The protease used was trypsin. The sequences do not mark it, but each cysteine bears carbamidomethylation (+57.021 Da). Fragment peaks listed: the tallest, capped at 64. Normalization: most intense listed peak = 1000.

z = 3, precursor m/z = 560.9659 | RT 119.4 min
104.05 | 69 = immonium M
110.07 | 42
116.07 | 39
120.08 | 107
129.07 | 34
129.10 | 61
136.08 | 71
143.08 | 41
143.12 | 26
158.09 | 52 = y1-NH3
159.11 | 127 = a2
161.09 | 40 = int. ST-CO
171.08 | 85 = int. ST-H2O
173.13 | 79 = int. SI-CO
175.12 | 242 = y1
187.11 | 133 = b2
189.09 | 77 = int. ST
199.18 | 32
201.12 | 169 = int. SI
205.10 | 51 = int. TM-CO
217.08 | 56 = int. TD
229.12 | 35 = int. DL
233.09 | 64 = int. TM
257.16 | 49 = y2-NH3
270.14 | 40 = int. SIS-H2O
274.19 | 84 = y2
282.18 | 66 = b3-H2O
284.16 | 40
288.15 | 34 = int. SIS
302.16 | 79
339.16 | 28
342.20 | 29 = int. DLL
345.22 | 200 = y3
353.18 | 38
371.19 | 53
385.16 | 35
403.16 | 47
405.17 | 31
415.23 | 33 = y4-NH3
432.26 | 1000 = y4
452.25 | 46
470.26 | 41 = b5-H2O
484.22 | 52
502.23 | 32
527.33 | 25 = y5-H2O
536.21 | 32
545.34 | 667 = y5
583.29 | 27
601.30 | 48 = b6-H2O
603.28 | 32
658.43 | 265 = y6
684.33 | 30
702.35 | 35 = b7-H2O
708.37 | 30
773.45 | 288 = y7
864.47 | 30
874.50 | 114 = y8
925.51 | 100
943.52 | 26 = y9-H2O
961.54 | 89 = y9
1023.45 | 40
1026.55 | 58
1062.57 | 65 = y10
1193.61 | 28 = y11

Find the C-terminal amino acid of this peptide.
The residue is arginine (R).

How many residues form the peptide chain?
Peptide length = 16 residues.

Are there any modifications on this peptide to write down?
Nope.

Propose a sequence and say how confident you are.
VSISTMTSTDLLSAVR - 99%

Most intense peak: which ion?
m/z 432.26 corresponds to y4, i.e. the last 4 residues (SAVR), charge 1+.

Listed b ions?
b2.

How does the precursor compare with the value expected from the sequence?
The m/z calculates to 560.9661, so the error is -0.3 ppm.